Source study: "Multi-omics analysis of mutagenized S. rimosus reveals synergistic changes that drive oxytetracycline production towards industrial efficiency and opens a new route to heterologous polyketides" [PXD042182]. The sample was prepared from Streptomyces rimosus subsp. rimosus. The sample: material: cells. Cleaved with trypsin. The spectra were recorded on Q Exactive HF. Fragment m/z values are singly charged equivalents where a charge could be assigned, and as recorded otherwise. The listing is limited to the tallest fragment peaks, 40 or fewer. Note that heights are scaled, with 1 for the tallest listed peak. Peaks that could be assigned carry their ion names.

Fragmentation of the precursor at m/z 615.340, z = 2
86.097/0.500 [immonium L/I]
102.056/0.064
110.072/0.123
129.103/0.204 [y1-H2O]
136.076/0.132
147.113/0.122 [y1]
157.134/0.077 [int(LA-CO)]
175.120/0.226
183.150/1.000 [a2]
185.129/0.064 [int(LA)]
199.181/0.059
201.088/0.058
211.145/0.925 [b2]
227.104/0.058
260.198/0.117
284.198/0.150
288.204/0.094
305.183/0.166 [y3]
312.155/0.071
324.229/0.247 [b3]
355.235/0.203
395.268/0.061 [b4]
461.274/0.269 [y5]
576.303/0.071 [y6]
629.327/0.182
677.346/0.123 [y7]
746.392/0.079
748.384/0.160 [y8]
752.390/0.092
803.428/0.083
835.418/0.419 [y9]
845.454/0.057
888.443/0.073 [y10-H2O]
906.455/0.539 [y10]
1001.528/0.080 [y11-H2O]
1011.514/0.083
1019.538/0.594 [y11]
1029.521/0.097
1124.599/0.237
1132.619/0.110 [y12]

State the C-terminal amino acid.
Lysine (K).

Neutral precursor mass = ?
1228.665 Da, i.e. (m/z − 1.00728) × 2.

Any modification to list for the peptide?
No modification to report.

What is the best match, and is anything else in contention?
1. PLLASATDGVGTK | 0.99

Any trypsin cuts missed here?
Zero.

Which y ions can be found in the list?
y1, y3, y5, y6, y7, y8, y9, y10, y11 and y12.

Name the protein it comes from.
Phosphoribosylformylglycinamidine cyclo-ligase (purM, A0ABY3Z876), residues 69 to 81.

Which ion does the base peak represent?
Peak at m/z 183.150, assigned a2: the first 2 residues (PL), charge 1+, minus CO.